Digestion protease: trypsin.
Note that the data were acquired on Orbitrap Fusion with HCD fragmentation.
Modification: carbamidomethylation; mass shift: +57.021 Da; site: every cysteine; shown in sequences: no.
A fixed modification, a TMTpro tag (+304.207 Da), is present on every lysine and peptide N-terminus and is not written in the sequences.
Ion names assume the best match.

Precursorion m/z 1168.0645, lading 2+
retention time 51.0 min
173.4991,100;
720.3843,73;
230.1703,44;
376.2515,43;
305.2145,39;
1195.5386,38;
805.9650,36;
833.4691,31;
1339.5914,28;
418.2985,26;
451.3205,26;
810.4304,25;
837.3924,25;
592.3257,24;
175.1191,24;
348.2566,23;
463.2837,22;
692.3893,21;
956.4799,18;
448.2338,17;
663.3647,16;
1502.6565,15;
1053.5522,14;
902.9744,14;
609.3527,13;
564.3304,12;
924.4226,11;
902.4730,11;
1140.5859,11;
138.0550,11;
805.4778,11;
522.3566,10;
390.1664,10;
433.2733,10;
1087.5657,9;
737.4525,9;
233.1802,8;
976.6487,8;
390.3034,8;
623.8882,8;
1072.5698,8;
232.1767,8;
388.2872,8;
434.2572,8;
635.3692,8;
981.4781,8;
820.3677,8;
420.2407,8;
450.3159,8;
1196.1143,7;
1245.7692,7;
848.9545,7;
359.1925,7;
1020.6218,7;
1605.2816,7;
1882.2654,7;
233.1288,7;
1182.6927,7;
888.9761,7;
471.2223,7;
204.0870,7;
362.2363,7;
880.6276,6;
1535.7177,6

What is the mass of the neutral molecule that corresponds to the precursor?
First m/z − 1.00728, then × 2: 2334.114 Da.

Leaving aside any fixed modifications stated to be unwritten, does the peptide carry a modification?
Modifications to report: none.

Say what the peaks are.
mz,ion
175.1191,y1 +R
448.2338,y3 +CL
837.3924,y6 +PYE
924.4226,y7 +S
1195.5386,y10 +PSS
1339.5914,y12 +GS
1502.6565,y13 +Y
376.2515,b1 +A
463.2837,b2 +S
592.3257,b3 +E
720.3843,b4 +Q
833.4691,b5 +I
1053.5522,b7 +YG
1140.5859,b8 +S
820.3677,y6-NH3
348.2566,a1
564.3304,a3
692.3893,a4
805.4778,a5
390.1664,int. PYE
305.2145,whole tag

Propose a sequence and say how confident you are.
ASEQIYGSPSSSPYECLR - 99%

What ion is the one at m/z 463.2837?
At m/z 463.2837 the ion is b2, which denotes the first 2 residues (AS), charge 1+.

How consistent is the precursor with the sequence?
Using the theoretical m/z of 1168.0634, one obtains an error of +0.9 ppm.